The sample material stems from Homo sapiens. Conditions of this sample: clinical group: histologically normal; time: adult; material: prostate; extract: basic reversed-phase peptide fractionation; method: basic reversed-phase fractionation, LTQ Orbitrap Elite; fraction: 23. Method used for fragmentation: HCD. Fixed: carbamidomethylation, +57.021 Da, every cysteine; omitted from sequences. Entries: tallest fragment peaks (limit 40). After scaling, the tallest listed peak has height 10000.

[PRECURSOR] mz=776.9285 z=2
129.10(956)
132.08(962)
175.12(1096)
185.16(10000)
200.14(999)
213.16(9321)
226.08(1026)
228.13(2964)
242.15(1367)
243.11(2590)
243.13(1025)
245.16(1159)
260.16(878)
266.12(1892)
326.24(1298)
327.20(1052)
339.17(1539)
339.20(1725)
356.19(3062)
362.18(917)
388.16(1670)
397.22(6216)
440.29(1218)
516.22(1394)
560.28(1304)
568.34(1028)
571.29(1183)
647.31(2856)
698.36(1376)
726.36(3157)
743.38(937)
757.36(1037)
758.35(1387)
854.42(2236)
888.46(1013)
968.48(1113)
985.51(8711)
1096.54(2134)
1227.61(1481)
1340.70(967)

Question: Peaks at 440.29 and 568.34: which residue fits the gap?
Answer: The separation is 128.05, consistent with glutamine (Q) at residue mass 128.06.

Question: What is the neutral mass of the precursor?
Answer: The expression (m/z − 1.00728) × 2 evaluates to 1551.842 Da.

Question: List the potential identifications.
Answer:
1) LVLNQPLQSYHQL (confidence 99%)

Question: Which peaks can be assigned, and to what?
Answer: a2 = 185.16, b2 = 213.16, y8 = 985.51, y3 = 397.22, int PLQSYH = 726.36, int LNQ = 356.19, int LN = 228.13, y5 = 647.31, int NQ = 243.11, y9-NH3 = 1096.54, int HQ = 266.12, int QPL = 339.20, int SYH = 388.16, y10 = 1227.61, int QSYH = 516.22, y6-NH3 = 758.35, y2-H2O = 242.15, y4 = 560.28, b3 = 326.24, b4 = 440.29, y8-NH3 = 968.48, int VLN = 327.20, y6-H2O = 757.36, b5 = 568.34, y2-NH3 = 243.13, y7 = 888.46, int LN-CO = 200.14, y11 = 1340.70, y2 = 260.16

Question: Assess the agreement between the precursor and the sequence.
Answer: The m/z calculates to 776.9277, so the error is +1.0 ppm.

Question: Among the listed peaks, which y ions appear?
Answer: y2, y3, y4, y5, y7, y8, y10 and y11.